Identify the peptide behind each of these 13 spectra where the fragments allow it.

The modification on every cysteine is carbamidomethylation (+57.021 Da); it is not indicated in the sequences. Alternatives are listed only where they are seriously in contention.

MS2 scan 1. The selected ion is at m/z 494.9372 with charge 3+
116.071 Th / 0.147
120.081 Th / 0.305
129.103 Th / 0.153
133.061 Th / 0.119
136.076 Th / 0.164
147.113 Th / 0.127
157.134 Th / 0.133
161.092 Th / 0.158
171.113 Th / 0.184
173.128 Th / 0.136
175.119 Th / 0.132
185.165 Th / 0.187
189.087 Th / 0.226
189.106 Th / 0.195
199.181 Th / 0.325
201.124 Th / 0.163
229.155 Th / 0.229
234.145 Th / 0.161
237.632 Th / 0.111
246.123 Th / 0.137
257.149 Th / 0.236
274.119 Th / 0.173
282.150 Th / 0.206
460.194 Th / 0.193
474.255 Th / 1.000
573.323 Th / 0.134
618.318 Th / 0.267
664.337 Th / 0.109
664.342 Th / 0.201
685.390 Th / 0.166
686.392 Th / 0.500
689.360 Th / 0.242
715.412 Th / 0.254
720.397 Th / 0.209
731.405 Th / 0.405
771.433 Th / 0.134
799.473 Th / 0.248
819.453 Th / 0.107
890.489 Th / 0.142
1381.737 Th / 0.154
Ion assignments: y(1) (147.113), y(2) (234.145), y(3)(2+) (189.106), y(4) (474.255), y(4)(2+) (237.632), y(5) (573.323), y(6) (720.397), y(7) (819.453), y(8) (890.489), y(13) (1381.737), b(7) (664.342), y(1)-18 (129.103), a(2) (171.113), immonium F (120.081)
Rank 1: TPASHVAVFVPE(+14.02)SK
How sure: very likely
Alternative assignments: none in contention
Explained intensity: 37%
Measured neutral mass: 1481.790 Da

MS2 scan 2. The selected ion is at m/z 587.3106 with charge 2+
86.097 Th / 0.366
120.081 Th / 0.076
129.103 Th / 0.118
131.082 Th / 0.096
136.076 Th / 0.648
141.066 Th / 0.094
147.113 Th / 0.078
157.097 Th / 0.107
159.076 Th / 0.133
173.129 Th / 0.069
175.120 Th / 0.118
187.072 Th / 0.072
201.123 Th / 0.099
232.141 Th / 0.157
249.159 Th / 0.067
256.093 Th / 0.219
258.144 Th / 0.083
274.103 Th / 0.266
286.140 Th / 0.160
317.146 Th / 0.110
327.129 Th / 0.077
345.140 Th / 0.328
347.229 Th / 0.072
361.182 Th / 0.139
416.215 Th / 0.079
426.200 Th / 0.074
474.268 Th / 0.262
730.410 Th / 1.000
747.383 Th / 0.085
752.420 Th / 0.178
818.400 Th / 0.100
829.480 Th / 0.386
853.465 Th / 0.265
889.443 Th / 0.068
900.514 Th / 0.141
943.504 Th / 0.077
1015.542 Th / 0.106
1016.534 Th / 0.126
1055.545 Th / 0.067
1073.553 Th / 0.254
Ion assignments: y(1) (175.120), y(2) (232.141), y(3) (361.182), y(4) (474.268), y(6) (730.410), y(7) (829.480), y(8) (900.514), y(9) (1015.542), b(2) (159.076), b(3) (274.103), b(4) (345.140), b(2)-18 (141.066), b(3)-18 (256.093), b(4)-18 (327.129), b(5)-18 (426.200), a(2) (131.082), a(4) (317.146), internal DA (187.072), internal DAV (286.140), immonium L/I (86.097)
Rank 1: GTDAVE(+14.02)ILEGR
How sure: very likely
Alternative assignments: none in contention
Explained intensity: 61%
Measured neutral mass: 1172.607 Da

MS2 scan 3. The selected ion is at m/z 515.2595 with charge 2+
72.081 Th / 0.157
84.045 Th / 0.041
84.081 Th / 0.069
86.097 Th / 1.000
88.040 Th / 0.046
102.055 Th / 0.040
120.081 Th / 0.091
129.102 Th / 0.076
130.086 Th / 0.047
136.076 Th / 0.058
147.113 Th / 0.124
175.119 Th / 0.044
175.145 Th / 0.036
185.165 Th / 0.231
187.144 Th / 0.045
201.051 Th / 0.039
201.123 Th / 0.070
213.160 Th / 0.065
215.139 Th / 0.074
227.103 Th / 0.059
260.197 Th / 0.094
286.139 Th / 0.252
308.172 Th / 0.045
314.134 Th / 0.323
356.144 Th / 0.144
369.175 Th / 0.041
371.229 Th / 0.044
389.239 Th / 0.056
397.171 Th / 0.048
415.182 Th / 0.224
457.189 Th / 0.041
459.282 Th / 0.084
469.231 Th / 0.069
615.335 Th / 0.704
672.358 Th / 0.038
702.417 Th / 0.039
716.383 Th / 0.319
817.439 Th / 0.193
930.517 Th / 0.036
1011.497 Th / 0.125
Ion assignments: y(1) (147.113), y(2) (260.197), y(3) (389.239), y(5) (615.335), y(5)(2+) (308.172), y(6) (716.383), b(2) (201.051), b(3) (314.134), b(4) (415.182), y(1)-18 (129.102), y(1)-17 (130.086), y(3)-18 (371.229), b(4)-18 (397.171), a(3) (286.139), internal LT-28 (187.144), internal LT (215.139), internal PE (227.103), internal PEE (356.144), internal PEEL (469.231), immonium E-18 (84.045), immonium K-17 (84.081), immonium L/I (86.097), immonium D (88.040), immonium E (102.055)
Rank 1: (+27.99)-GDLTPEELK
How sure: very likely
Alternative assignments: none in contention
Explained intensity: 75%
Measured neutral mass: 1028.504 Da

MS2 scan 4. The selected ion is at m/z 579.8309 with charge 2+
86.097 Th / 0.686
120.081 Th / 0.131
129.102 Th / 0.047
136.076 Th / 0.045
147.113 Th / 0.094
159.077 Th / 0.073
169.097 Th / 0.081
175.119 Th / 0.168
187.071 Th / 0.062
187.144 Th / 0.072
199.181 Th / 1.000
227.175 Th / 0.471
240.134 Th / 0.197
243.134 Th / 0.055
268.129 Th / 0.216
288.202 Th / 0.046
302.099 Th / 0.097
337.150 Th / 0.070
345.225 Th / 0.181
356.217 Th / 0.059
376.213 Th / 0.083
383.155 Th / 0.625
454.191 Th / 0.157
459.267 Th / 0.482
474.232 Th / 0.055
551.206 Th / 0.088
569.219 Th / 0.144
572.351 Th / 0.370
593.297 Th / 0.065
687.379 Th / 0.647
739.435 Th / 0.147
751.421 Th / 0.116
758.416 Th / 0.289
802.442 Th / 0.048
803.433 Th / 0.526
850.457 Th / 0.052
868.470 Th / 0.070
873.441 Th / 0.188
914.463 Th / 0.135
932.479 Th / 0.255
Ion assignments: y(1) (147.113), y(5) (593.297), y(7) (803.433), y(8) (932.479), b(2) (227.175), b(3) (356.217), y(1)-18 (129.102), y(7)-64 (739.435), y(8)-18 (914.463), a(2) (199.181), immonium L/I (86.097)
Rank 1: LIEPLM(+15.99)S(+27.99)LAK
How sure: long shot
Alternative assignments: none in contention
Measured neutral mass: 1157.647 Da

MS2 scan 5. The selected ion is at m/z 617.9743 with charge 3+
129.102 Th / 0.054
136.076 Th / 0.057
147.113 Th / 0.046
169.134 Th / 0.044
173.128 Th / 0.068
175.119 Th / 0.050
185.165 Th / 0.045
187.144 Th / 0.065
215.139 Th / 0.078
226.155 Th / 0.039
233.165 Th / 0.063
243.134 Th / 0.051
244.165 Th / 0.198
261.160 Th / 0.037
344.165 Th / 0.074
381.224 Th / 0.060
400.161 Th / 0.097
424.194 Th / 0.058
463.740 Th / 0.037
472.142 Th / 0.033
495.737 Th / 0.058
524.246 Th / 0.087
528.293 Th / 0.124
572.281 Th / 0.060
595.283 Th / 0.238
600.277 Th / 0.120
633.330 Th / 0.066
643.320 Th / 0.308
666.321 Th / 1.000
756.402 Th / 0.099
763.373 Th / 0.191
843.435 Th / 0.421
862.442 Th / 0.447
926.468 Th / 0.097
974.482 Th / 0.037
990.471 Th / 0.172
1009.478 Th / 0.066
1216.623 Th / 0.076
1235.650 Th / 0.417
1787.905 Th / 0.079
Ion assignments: y(1) (147.113), y(2) (244.165), y(3) (381.224), y(4) (528.293), y(5) (643.320), y(6) (756.402), y(7) (843.435), y(8) (990.471), y(8)(2+) (495.737), b(2) (243.134), b(5) (524.246), b(6) (595.283), b(7) (666.321), b(8) (763.373), b(9) (862.442), b(10) (1009.478), y(1)-18 (129.102), y(2)-18 (226.155), y(8)-64 (926.468), y(8)-64(2+) (463.740), a(2) (215.139), internal PVM(+15.99) (344.165), internal DFH (400.161)
Rank 1: (+27.99)-TISGHAAPVM(+15.99)SIDFHPK
How sure: very likely
Alternative assignments: none in contention
Explained intensity: 75%
Measured neutral mass: 1850.901 Da

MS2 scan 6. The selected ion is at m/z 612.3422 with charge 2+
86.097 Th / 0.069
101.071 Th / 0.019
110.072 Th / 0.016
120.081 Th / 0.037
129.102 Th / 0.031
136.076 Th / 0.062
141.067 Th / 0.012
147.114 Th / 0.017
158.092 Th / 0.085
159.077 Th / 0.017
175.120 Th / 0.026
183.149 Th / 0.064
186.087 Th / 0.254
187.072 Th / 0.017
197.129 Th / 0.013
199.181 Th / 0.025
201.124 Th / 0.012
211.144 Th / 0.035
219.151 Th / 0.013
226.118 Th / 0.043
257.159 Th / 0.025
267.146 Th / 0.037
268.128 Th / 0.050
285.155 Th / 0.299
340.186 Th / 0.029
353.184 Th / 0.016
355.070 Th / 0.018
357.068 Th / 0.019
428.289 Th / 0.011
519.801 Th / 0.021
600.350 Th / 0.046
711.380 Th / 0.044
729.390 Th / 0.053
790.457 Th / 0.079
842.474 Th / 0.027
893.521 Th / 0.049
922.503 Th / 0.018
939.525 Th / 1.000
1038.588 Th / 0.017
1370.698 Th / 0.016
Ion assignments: y(1) (175.120), y(5) (600.350), y(6) (729.390), y(7) (842.474), y(8) (939.525), y(9) (1038.588), y(9)(2+) (519.801), b(2) (186.087), b(3) (285.155), y(6)-18 (711.380), y(8)-17 (922.503), b(3)-18 (267.146), b(3)-17 (268.128), a(2) (158.092), a(3) (257.159), internal PI-28 (183.149), internal VP (197.129), internal PI (211.144), internal PIT(+27.99) (340.186), immonium L/I (86.097)
Rank 1: NAVPIT(+27.99)PTLNR
How sure: very likely
Alternative assignments: none in contention
Explained intensity: 81%
Source protein: Alpha-S2-casein (CSN1S2, P02663)
Location: 130-140
Species: Bos taurus
Measured neutral mass: 1222.670 Da

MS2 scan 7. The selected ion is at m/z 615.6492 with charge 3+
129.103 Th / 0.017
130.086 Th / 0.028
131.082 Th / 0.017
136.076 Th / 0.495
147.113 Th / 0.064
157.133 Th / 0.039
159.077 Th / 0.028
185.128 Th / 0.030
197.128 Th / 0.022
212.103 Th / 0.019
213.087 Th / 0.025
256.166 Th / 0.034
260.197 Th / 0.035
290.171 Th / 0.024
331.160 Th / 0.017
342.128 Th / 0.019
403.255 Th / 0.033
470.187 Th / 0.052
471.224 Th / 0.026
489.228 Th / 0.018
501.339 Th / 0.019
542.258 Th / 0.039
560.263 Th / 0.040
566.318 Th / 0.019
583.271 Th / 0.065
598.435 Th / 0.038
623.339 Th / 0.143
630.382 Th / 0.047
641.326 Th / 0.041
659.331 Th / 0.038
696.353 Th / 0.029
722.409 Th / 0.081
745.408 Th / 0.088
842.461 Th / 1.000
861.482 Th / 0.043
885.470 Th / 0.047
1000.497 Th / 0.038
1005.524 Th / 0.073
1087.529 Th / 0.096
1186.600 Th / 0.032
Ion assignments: y(1) (147.113), y(2) (290.171), y(3) (403.255), y(4) (566.318), y(5) (623.339), y(6) (722.409), y(7) (885.470), y(8) (1000.497), y(9) (1087.529), y(10) (1186.600), b(2) (159.077), b(4) (331.160), b(6) (489.228), b(7) (560.263), b(8) (659.331), y(1)-18 (129.103), y(1)-17 (130.086), b(3)-18 (212.103), b(6)-18 (471.224), b(7)-18 (542.258), b(8)-18 (641.326), a(2) (131.082), immonium Y (136.076)
Rank 1: ASATSAAVVSDYVGYLE(+14.02)K
How sure: very likely
Alternative assignments: none in contention
Explained intensity: 46%
Measured neutral mass: 1843.926 Da

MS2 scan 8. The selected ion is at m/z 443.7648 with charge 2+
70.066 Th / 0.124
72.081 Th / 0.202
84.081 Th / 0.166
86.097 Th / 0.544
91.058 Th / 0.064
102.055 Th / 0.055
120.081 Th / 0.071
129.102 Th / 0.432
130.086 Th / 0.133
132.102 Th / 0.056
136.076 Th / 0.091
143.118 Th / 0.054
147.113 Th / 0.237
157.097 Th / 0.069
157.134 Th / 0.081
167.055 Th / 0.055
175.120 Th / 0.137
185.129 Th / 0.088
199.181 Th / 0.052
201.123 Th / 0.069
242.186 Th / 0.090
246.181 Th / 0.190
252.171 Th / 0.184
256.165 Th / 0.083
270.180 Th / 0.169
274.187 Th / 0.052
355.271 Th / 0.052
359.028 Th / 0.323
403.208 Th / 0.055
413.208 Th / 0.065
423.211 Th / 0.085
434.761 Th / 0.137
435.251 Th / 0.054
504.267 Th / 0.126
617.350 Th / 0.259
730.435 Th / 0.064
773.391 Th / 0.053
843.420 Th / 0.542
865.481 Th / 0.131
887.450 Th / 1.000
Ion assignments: y(1) (147.113), y(2) (246.181), y(4) (504.267), y(5) (617.350), y(6) (730.435), b(1) (157.097), b(2) (270.180), y(1)-17 (130.086), b(2)-18 (252.171), a(1) (129.102), a(2) (242.186), a(3) (355.271), prec-18(2+) (434.761), prec-17(2+) (435.251), immonium V (72.081), immonium K-17 (84.081), immonium L/I (86.097), immonium E (102.055)
Rank 1: (+27.99)-KLLEEVK
How sure: very likely
Alternative assignments: none in contention
Explained intensity: 49%
Measured neutral mass: 885.515 Da

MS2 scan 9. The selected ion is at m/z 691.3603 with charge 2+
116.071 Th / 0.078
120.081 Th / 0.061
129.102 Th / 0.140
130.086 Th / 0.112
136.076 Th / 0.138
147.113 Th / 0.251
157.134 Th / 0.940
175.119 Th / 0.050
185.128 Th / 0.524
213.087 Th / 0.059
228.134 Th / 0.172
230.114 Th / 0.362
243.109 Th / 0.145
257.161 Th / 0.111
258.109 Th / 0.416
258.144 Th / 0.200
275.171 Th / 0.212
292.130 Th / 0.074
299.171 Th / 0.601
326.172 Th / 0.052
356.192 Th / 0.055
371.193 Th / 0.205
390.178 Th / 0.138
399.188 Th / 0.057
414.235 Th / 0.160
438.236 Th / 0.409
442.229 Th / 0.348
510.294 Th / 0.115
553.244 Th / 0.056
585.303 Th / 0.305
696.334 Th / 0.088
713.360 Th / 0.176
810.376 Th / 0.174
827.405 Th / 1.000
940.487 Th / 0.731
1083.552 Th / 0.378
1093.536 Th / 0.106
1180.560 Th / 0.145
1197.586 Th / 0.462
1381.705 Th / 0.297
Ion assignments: y(1) (147.113), y(2) (275.171), y(3) (438.236), y(4) (585.303), y(5) (713.360), y(6) (827.405), y(7) (940.487), y(8) (1083.552), y(9) (1197.586), b(2) (185.128), b(3) (299.171), b(4) (442.229), y(1)-18 (129.102), y(1)-17 (130.086), y(2)-18 (257.161), y(2)-17 (258.144), y(5)-17 (696.334), y(6)-17 (810.376), y(9)-17 (1180.560), a(2) (157.134), a(4) (414.235), prec (1381.705), internal LN (228.134), internal NE(+14.02)-28 (230.114), internal NQ (243.109), internal NE(+14.02) (258.109), internal YQ (292.130), internal INQ (356.192), internal LNE(+14.02) (371.193), internal NQF (390.178), internal NQFY (553.244), immonium F (120.081), immonium Y (136.076)
Rank 1: ALNE(+14.02)INQFYQK
How sure: very likely
Alternative assignments: none in contention
Explained intensity: 95%
Source protein: Alpha-S2-casein (CSN1S2, P02663)
Location: 96-106
Species: Bos taurus
Measured neutral mass: 1380.706 Da

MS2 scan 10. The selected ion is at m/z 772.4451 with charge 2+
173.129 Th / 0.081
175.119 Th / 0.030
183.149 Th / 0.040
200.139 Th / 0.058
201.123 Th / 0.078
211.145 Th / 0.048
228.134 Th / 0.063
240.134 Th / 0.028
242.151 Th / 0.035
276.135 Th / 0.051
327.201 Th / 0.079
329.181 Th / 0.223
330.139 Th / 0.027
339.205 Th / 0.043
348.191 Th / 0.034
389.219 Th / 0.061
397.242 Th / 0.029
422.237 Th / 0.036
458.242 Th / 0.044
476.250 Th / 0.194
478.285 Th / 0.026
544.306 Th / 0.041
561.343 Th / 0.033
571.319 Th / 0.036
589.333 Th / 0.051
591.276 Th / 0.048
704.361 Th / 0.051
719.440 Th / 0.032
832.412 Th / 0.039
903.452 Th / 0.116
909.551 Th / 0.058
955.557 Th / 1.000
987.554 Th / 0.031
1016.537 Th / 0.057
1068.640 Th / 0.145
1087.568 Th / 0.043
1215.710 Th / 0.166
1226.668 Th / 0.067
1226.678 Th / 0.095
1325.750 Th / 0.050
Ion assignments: y(1) (175.119), y(9) (955.557), y(9)(2+) (478.285), y(10) (1068.640), y(11) (1215.710), b(2) (201.123), b(3) (329.181), b(4) (476.250), b(5) (589.333), y(12)-18 (1325.750), b(4)-18 (458.242), b(5)-18 (571.319), a(2) (173.129), a(5) (561.343), internal LP-28 (183.149), internal LP (211.145), internal LQ (242.151), internal QF (276.135), internal LQF (389.219)
Rank 1: SLQFLPS(+27.99)IISAALR
How sure: long shot
Alternative assignments: SLQFLPSIIS(+27.99)AALR, long shot
The site of the modification is ambiguous.
Measured neutral mass: 1542.876 Da

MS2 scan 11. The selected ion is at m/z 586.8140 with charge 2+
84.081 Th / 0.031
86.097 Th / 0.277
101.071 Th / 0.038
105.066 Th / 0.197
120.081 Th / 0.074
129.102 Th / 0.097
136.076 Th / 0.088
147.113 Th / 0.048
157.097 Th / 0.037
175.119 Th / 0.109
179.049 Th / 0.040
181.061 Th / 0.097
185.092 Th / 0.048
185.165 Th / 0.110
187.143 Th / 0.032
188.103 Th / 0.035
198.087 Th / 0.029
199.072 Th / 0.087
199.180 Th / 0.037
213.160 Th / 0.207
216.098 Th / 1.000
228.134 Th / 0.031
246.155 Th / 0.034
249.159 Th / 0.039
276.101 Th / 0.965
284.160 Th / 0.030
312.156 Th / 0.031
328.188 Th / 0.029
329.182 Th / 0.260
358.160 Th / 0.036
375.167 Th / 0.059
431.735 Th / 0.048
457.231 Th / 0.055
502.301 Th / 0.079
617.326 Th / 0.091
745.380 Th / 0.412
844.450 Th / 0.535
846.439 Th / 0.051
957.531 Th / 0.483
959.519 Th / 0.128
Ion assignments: y(1) (175.119), y(2) (246.155), y(4) (502.301), y(5) (617.326), y(6) (745.380), y(7) (844.450), y(8) (957.531), b(2) (216.098), b(3) (329.182), b(2)-18 (198.087), b(2)-17 (199.072), b(3)-17 (312.156), a(2) (188.103), internal IV-28 (185.165), internal IV (213.160), internal VQ (228.134), internal E(+14.02)LA (328.188), immonium L/I (86.097), immonium Q (101.071)
Rank 1: SQIVQDE(+14.02)LAR
How sure: very likely
Alternative assignments: none in contention
Explained intensity: 63%
Measured neutral mass: 1171.613 Da

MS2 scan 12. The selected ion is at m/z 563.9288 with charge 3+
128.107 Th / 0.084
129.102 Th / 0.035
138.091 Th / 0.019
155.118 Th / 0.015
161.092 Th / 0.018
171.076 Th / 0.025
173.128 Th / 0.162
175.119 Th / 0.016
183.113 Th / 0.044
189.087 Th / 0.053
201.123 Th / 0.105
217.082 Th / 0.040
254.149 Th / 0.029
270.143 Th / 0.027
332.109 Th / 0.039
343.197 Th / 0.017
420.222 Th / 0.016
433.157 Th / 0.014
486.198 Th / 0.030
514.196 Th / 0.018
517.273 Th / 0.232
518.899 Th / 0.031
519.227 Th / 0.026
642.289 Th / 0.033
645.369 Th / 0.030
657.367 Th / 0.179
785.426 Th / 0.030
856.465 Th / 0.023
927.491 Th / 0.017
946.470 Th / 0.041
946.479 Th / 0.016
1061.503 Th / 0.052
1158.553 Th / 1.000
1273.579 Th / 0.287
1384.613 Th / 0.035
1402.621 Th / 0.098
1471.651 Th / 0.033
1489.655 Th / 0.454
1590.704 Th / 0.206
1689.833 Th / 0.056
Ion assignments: y(1) (175.119), y(4) (420.222), y(5) (517.273), y(6) (645.369), y(9) (946.470), y(10) (1061.503), y(11) (1158.553), y(12) (1273.579), y(13) (1402.621), y(14) (1489.655), y(15) (1590.704), b(2) (201.123), y(13)-18 (1384.613), y(14)-18 (1471.651), b(2)-18 (183.113), b(3)-18 (270.143), a(2) (173.128), internal TS-28 (161.092), internal TS-18 (171.076), internal TS (189.087), internal SE (217.082), internal SED (332.109), internal TSED (433.157), internal PDD(-18.01)GF (514.196), internal PDD(-18.01)GFK (642.289)
Rank 1: VTSEDPDD(-18.01)GFKPTSGR
How sure: likely
Alternative assignments: none in contention
Measured neutral mass: 1688.765 Da

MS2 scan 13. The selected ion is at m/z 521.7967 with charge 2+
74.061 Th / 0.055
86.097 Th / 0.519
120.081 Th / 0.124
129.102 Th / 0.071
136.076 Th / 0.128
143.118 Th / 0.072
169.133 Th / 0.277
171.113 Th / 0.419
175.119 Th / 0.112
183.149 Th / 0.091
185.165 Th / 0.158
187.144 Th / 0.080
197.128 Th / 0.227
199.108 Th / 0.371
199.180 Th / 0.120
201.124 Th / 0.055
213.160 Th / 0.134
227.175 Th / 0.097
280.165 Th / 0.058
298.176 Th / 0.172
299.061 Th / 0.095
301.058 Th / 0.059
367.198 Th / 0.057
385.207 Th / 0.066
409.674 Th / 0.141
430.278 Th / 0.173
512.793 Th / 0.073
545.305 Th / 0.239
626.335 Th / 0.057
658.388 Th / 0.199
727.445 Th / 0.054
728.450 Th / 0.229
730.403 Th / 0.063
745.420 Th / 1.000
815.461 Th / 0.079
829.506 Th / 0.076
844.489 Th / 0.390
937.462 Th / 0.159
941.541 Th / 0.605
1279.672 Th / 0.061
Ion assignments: y(1) (175.119), y(6) (745.420), y(7) (844.489), y(8) (941.541), b(2) (199.108), b(3) (298.176), b(3)-18 (280.165), a(1) (74.061), a(2) (171.113), prec-18(2+) (512.793), internal PV-28 (169.133), internal PV (197.128), immonium L/I (86.097)
Rank 1: TPVDIE(+14.02)AKR
How sure: toss-up
Alternative assignments: TPVVTINGNK, long shot; TPVD(+14.02)IEAKR, long shot
Measured neutral mass: 1041.579 Da

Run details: The sample under study is from Arabidopsis thaliana. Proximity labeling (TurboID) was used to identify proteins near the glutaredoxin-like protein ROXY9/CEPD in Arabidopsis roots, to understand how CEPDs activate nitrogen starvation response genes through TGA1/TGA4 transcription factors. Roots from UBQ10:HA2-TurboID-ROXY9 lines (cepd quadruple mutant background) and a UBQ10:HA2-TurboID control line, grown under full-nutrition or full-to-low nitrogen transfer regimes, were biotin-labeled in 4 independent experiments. The proteins had been digested by trypsin. Recorded on Q Exactive HF. Where isotope peaks gave a fragment's charge, it was converted to its singly charged m/z.